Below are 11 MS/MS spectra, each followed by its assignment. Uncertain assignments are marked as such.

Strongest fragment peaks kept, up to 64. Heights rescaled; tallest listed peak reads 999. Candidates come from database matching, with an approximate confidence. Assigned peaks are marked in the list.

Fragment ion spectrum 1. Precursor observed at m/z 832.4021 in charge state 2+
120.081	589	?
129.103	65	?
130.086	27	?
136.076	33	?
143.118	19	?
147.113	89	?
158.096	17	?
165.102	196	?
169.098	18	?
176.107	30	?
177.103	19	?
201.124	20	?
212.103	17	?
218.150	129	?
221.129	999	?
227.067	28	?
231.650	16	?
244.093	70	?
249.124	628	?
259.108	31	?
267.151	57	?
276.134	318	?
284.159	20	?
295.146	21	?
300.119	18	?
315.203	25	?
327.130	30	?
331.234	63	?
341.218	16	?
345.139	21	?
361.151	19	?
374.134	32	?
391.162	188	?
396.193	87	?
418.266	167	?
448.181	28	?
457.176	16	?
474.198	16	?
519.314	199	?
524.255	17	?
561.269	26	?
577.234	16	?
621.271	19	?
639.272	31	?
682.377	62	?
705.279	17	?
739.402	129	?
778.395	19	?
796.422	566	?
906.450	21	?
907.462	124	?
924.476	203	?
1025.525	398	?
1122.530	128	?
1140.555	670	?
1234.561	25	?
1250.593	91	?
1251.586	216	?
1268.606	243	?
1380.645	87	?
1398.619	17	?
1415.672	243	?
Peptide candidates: unidentified

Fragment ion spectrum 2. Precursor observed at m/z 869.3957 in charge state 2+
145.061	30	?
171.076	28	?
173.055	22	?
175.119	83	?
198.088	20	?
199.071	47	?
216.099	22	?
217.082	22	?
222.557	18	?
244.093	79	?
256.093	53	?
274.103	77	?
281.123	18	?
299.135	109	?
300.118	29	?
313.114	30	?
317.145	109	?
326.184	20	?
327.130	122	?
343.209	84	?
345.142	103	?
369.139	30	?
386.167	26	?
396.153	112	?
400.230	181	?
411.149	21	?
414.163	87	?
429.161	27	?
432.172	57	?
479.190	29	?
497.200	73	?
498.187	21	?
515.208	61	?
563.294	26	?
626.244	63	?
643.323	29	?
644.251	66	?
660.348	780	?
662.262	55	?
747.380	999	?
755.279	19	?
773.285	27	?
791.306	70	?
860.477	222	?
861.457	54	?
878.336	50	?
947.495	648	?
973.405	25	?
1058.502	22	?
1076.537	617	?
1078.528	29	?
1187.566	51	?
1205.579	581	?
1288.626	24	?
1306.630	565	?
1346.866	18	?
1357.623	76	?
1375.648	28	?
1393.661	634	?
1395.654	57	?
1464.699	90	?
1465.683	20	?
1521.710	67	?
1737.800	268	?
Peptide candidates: none found

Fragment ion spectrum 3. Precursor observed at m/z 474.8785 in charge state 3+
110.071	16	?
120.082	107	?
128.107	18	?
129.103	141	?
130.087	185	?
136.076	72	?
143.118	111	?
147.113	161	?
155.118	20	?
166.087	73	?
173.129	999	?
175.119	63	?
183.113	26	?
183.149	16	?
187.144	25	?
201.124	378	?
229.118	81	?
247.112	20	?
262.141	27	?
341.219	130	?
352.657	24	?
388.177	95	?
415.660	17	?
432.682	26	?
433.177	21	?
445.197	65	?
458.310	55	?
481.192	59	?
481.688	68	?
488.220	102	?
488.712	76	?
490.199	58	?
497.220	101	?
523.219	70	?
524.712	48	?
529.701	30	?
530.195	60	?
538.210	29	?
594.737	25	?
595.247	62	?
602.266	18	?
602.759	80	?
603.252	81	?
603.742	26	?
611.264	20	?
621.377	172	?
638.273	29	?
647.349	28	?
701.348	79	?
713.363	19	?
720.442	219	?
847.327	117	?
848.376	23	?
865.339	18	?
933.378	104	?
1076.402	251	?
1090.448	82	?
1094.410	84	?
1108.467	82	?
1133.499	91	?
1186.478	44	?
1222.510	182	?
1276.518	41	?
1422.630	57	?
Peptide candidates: none found

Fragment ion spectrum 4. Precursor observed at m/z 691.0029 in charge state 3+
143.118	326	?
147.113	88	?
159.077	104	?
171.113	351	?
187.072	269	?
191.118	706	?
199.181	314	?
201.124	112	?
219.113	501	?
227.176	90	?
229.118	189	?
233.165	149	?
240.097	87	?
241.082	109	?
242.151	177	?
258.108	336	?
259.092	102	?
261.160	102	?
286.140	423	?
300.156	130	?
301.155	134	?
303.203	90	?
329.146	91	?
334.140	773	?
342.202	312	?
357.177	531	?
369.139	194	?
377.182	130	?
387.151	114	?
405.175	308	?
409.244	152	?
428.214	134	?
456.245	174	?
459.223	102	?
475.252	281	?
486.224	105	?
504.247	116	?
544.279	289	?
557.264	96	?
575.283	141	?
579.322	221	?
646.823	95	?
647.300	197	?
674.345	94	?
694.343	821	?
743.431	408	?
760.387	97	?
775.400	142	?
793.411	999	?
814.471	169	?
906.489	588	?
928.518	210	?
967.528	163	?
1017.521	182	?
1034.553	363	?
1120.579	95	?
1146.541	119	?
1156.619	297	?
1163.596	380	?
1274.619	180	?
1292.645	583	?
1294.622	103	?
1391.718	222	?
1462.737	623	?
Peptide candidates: unidentified

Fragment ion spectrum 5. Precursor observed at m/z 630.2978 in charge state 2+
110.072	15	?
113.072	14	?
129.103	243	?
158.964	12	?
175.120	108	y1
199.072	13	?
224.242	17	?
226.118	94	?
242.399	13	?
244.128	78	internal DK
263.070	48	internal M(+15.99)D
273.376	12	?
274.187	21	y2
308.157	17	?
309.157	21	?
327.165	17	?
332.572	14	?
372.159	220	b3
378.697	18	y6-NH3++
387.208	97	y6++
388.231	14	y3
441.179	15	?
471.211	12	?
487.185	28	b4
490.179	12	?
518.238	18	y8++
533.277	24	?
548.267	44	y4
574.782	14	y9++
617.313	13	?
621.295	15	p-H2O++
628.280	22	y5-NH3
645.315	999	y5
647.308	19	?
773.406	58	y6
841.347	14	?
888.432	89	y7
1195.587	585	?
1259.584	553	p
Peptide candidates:
  (-17.03)-QLM(+15.99)DKPC(+57.02)NVR - 99%
Error: +1.0 ppm
Explained intensity: 67%
Cleavages seen: 9 of 9
From protein: Elongation factor 2 (BJF96_g2398, A0A2J8CTE7)
Position in protein: 11-20
Protein's organism: Verticillium dahliae

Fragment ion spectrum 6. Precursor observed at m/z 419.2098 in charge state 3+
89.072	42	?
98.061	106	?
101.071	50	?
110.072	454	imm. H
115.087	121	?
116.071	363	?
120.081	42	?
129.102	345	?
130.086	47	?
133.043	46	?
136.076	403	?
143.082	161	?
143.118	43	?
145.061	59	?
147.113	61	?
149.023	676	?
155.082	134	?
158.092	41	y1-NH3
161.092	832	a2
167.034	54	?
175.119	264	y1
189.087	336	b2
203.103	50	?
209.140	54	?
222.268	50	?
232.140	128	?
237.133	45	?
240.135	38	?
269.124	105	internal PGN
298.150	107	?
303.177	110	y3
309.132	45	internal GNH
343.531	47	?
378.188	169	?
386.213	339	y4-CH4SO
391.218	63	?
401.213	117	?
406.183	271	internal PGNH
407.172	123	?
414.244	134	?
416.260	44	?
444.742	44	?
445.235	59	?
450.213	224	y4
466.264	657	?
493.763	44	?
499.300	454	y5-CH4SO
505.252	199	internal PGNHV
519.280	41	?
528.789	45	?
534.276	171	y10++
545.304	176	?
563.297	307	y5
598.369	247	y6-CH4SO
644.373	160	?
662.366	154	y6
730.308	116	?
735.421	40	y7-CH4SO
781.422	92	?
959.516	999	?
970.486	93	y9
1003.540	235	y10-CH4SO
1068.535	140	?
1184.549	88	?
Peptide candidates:
  TSPGNHVIM(+15.99)GAR - 99%
Error: -5.0 ppm
Explained intensity: 43%
Cleavages seen: 7 of 11
From protein: Short chain dehydrogenase (BJF96_g10302, A0AA45AH17)
Position in protein: 28-39
Protein's organism: Verticillium dahliae

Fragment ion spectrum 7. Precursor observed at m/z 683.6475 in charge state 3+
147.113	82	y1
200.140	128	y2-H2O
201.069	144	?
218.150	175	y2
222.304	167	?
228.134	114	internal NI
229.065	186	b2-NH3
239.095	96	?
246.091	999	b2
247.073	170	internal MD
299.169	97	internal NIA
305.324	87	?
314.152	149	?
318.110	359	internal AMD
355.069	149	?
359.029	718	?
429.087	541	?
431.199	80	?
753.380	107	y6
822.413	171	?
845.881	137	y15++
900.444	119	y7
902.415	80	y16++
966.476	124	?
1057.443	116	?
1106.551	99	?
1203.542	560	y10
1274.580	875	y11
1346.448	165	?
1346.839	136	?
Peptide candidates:
  MNIAMDVASSEFYKEDAK - 90%
Error: -1.2 ppm
Explained intensity: 59%
Cleavages seen: 8 of 17
From protein: Enolase (BJF96_g7533, A0A2J8FR21)
Position in protein: 241-258
Protein's organism: Verticillium dahliae

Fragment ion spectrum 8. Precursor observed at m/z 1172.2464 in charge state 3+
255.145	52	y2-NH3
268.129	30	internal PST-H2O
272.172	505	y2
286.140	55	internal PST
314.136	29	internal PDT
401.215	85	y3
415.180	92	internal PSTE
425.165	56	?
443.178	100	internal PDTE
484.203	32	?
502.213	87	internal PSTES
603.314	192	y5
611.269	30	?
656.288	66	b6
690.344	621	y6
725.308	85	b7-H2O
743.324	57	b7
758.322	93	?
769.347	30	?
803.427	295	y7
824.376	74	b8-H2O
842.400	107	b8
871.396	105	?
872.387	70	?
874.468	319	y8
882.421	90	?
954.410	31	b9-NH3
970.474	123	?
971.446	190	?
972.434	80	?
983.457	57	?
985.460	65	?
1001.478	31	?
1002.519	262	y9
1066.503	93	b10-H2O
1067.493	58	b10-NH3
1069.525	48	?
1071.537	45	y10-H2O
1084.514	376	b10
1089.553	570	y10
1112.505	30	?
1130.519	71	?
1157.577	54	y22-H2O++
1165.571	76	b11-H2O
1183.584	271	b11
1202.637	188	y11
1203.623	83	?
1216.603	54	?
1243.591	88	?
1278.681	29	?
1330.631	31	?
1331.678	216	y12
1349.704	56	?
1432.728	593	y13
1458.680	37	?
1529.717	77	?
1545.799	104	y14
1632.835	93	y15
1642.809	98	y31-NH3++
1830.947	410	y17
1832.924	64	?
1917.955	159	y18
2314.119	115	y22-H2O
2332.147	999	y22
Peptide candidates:
  VNPDTESVELVPSTESPTSITELSQAISTTEPR - 99%
Error: -1.0 ppm
Explained intensity: 82%
Cleavages seen: 20 of 32
From protein: ADF-H domain-containing protein (BJF96_g9906, A0A2J8FA10)
Position in protein: 205-237
Protein's organism: Verticillium dahliae

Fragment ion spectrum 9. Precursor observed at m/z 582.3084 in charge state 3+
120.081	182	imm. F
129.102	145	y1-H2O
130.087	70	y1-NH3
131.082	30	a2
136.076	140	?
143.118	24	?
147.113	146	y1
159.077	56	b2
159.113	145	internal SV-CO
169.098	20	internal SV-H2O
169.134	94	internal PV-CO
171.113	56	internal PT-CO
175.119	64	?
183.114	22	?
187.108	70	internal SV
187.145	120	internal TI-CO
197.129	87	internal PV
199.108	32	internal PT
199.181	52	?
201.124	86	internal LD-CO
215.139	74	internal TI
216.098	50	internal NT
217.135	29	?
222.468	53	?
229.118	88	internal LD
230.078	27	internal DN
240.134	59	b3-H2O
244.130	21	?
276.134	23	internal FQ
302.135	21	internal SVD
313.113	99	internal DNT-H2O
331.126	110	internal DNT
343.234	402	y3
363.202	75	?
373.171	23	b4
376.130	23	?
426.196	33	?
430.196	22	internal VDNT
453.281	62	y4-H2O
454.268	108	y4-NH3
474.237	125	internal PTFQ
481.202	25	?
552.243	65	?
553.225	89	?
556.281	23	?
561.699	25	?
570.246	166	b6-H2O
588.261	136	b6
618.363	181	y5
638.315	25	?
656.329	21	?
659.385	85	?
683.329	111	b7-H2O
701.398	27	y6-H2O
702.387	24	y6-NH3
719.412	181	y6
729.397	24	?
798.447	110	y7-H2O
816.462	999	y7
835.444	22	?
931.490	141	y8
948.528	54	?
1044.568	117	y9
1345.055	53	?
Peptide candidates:
  ASVDNTILDPTFQPVK - 99%
Error: -0.5 ppm
Explained intensity: 82%
Cleavages seen: 10 of 15
From protein: 26S proteasome regulatory subunit RPN2 (BJF96_g937, A0A2J8FT30)
Position in protein: 168-183
Protein's organism: Verticillium dahliae

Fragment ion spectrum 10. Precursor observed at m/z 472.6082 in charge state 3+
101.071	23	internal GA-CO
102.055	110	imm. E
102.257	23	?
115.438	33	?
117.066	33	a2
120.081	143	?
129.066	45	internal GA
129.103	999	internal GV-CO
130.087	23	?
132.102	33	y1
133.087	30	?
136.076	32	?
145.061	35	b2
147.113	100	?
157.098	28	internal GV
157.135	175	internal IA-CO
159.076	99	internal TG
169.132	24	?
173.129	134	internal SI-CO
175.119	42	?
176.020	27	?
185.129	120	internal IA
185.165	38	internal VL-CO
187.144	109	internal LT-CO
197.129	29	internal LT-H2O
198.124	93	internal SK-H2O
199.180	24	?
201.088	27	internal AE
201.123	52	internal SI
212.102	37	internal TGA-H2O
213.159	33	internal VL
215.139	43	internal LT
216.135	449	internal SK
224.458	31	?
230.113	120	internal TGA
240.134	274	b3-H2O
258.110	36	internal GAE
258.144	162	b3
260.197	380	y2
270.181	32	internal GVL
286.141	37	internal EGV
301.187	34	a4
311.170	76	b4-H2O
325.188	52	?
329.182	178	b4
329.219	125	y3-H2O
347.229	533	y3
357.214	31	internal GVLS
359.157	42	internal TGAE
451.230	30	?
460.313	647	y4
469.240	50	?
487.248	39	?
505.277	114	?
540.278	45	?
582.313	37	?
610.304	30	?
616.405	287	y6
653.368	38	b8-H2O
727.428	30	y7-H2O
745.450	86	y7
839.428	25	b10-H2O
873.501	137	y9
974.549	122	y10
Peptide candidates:
  GSIALTGAEGVLSKL - 99%
Error: -0.3 ppm
Explained intensity: 87%
Cleavages seen: 11 of 14
From protein: Thioredoxin peroxidase (BJF96_g8783, A0A2J8E1W9)
Position in protein: 152-166
Protein's organism: Verticillium dahliae

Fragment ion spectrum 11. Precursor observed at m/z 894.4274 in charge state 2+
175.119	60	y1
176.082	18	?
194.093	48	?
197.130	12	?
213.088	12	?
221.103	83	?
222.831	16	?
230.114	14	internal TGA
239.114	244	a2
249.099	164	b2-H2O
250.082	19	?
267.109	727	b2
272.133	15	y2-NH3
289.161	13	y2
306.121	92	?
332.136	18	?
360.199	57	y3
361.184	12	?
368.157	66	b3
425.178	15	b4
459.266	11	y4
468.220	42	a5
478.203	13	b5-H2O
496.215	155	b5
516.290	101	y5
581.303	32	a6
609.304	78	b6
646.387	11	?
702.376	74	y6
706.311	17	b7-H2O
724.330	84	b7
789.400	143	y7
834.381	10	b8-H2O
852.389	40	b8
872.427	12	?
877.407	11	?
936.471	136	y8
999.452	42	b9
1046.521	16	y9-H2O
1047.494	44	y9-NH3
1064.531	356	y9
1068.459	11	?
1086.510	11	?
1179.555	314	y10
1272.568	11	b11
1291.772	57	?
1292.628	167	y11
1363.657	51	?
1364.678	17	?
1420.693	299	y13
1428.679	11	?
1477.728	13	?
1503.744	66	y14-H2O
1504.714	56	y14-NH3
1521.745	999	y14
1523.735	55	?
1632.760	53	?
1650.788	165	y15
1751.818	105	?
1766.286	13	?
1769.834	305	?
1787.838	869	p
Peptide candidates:
  HETGAIDQFSWGVANR - 99%
Error: +0.9 ppm
Explained intensity: 84%
Cleavages seen: 15 of 15
From protein: Glutamine synthetase (BJF96_g1685, A0A2J8CCT8)
Position in protein: 299-314
Protein's organism: Verticillium dahliae

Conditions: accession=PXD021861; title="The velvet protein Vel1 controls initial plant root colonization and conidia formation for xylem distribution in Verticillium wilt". Organism: Verticillium dahliae JR2. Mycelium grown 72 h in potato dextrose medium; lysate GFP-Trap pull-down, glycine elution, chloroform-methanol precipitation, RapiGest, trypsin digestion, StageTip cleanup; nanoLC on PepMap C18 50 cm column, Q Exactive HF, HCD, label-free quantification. Peptides were produced with trypsin as the protease. Mass spectrometer used: Q Exactive HF. Note that fragments of known charge are reported as if singly charged.